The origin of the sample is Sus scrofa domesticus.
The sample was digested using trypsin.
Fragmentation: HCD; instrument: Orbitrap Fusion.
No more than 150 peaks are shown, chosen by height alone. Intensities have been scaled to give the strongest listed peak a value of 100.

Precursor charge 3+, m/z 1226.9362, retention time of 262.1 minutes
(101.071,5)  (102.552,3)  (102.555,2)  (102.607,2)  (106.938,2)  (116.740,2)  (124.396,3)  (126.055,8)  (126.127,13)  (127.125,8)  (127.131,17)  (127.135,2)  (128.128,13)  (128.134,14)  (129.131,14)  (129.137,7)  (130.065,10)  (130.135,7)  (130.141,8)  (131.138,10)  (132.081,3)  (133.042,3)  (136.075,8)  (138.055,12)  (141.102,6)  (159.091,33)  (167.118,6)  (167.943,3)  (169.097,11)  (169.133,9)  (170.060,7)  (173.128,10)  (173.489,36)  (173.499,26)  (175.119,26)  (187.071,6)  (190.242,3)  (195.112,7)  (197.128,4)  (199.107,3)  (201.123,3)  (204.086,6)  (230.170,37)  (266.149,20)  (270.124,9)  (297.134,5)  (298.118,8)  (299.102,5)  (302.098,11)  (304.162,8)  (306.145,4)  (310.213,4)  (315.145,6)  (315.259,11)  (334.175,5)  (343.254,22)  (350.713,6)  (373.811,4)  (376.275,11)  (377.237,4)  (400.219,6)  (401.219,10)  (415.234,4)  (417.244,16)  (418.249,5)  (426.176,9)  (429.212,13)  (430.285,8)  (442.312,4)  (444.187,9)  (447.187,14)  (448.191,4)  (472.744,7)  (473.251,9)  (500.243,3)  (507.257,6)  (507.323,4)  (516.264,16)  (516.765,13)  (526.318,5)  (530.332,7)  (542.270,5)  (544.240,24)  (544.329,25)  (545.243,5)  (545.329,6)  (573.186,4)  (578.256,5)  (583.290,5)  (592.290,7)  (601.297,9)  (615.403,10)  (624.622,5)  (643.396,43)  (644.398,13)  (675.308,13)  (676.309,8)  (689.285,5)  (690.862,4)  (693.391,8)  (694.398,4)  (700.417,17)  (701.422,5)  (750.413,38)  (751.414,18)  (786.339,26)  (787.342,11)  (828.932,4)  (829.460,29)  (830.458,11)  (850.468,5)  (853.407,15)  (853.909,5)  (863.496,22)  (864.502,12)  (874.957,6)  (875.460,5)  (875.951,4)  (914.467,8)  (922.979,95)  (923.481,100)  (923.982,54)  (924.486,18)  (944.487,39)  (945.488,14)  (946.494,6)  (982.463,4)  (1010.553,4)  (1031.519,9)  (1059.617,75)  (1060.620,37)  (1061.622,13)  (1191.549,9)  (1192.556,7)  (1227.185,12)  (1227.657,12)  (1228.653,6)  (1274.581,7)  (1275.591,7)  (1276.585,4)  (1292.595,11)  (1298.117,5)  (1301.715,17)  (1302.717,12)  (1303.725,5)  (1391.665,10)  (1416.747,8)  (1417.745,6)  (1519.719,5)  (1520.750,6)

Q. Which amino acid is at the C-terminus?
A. R, arginine.

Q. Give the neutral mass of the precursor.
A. 3677.787 Da [(m/z − 1.00728) × 3].

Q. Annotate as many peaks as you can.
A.
  175.119 y1 +R
  304.162 y2 +E
  417.244 y3 +L
  530.332 y4 +I
  693.391 y5 +Y
  750.413 y6 +G
  863.496 y7 +L
  1059.617 y9 +PV
  1301.715 y12 +GGQ
  1416.747 y13 +D
  922.979 y17++
  343.254 b1 +[TMT6plex]-I
  430.285 b2 +S
  544.329 b3 +N
  643.396 b4 +V
  700.417 b5 +G
  829.460 b6 +E
  944.487 b7 +D
  1031.519 b8 +S
  1191.549 b9 +C[Carbamidomethyl]
  1292.595 b10 +T
  1391.665 b11 +V
  1519.719 b12 +Q
  400.219 y3-NH3
  914.467 y17-NH3++
  526.318 b3-H2O
  1274.581 b10-H2O
  315.259 a1
  615.403 a4
  141.102 int(PA-CO)
  167.118 int(PP-CO)
  169.097 int(PA)
  169.133 int(PV-CO)
  173.128 int(TV-CO)
  187.071 int(GE)
  195.112 int(PP)
  197.128 int(PV)
  201.123 int(TV)
  266.149 int(PPA)
  302.098 int(GED)
  310.213 int(PVL)
  315.145 int(QW)
  334.175 int(LGY)
  426.176 int(QWE-H2O)
  429.212 int(PPAY)
  444.187 int(QWE)
  447.187 int(PAYD)
  544.240 int(PPAYD)
  101.071 imm(Q)
  133.042 imm(C(cam))
  136.075 imm(Y)
  159.091 imm(W)
  230.170 whole tag
  126.127 reporter
  127.125 reporter
  127.131 reporter
  127.135 reporter
  128.128 reporter
  128.134 reporter
  129.131 reporter
  129.137 reporter
  130.135 reporter
  130.141 reporter
  131.138 reporter
  418.249 y3 isotope
  448.191 int(PAYD) isotope
  545.243 int(PPAYD) isotope
  545.329 b3 isotope
  644.398 b4 isotope
  694.398 y5 isotope
  701.422 b5 isotope
  751.414 y6 isotope
  830.458 b6 isotope
  864.502 y7 isotope
  923.481 y17++ isotope
  923.982 y17++ 2nd isotope
  924.486 y17++ 3rd isotope
  945.488 b7 isotope
  946.494 b7 2nd isotope
  1060.620 y9 isotope
  1061.622 y9 2nd isotope
  1192.556 b9 isotope
  1275.591 b10-H2O isotope
  1276.585 b10-H2O 2nd isotope
  1302.717 y12 isotope
  1303.725 y12 2nd isotope
  1417.745 y13 isotope

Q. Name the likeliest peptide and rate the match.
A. [TMT6plex]-ISNVGEDSC[Carbamidomethyl]TVQWEPPAYDGGQPVLGYILER
Confidence: confident, 99%

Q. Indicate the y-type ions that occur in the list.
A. y1, y2, y3, y4, y5, y6, y7, y9, y12, y13 and y17.

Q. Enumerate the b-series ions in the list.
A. b1, b2, b3, b4, b5, b6, b7, b8, b9, b10, b11 and b12.